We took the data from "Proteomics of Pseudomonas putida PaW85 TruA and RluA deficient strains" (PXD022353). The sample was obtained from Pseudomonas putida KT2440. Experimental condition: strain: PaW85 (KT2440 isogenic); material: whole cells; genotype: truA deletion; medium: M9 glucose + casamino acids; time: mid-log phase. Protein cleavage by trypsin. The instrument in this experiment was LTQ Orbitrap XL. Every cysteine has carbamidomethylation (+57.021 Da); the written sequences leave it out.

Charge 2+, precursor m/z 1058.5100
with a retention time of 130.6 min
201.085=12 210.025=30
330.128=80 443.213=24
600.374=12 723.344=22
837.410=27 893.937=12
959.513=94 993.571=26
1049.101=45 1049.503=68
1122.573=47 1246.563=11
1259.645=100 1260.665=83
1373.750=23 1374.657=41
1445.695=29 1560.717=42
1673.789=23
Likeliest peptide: AEEILDADHYGLEEVKER [high]
Formula: C91H142N24O34
Monoisotopic mass: 2115.0120 Da
Precursor error: -3.1 ppm
Matched intensity: 73%
Backbone bonds with an ion: 9 of 17
Protein's organism: Pseudomonas putida
Residues the ladder does not order: A1-E2, G11-R18
Fragment matches: {"1259.645": "y10", "959.513": "y8", "330.128": "b3", "1049.503": "precursor-H2O++", "1122.573": "y9", "1560.717": "y13", "1374.657": "y11", "1445.695": "y12", "837.410": "y14++", "443.213": "b4", "1673.789": "y14", "723.344": "y12++", "201.085": "b2", "893.937": "y15++"}